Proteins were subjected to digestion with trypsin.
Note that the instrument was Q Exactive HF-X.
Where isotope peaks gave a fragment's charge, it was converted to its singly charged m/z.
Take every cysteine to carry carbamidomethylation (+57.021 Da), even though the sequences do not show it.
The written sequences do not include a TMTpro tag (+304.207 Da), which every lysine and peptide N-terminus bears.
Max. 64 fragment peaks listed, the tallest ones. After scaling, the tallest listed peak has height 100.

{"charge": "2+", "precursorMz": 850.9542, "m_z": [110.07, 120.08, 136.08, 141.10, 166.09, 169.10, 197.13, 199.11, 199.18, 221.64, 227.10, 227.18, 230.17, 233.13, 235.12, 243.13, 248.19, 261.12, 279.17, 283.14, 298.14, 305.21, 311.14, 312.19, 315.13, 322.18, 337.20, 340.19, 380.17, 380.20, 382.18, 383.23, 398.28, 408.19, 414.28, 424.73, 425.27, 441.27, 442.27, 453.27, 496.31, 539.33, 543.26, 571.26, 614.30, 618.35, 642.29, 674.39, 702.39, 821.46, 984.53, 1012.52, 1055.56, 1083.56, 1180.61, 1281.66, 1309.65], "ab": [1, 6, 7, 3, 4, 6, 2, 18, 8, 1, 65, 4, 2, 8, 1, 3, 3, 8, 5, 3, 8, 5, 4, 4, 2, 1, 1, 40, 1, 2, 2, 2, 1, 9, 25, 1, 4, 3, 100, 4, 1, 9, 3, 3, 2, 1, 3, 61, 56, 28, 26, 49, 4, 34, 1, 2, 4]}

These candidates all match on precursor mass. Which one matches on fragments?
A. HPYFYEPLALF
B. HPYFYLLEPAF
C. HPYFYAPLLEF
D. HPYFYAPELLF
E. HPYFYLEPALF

(D)
Matched b and y ion counts: 6 for A, 5 for B, 8 for C, 10 for D and 6 for E.

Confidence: very strong
Peak annotations: y1 at 166.09 | y2 at 279.17 | y5 at 618.35 | b1 at 442.27 | b2 at 539.33 | b3 at 702.39 | b5 at 1012.52 | b6 at 1083.56 | b7 at 1180.61 | b8 at 1309.65 | a1 at 414.28 | a3 at 674.39 | a5 at 984.53 | a6 at 1055.56 | a8 at 1281.66 | int. AP-CO at 141.10 | int. AP at 169.10 | int. PE-CO at 199.11 | int. LL-CO at 199.18 | int. PE at 227.10 | int. LL at 227.18 | int. PY-CO at 233.13 | int. EL at 243.13 | int. PY at 261.12 | int. YF-CO at 283.14 | int. APE at 298.14 | int. YF at 311.14 | int. PEL-H2O at 322.18 | int. PEL at 340.19 | int. FYA at 382.18 | int. PYF at 408.19 | int. PELL at 453.27 | int. PYFY at 571.26 | int. PYFYA at 642.29 | imm H at 110.07 | imm F at 120.08 | imm Y at 136.08 | tag ion at 305.21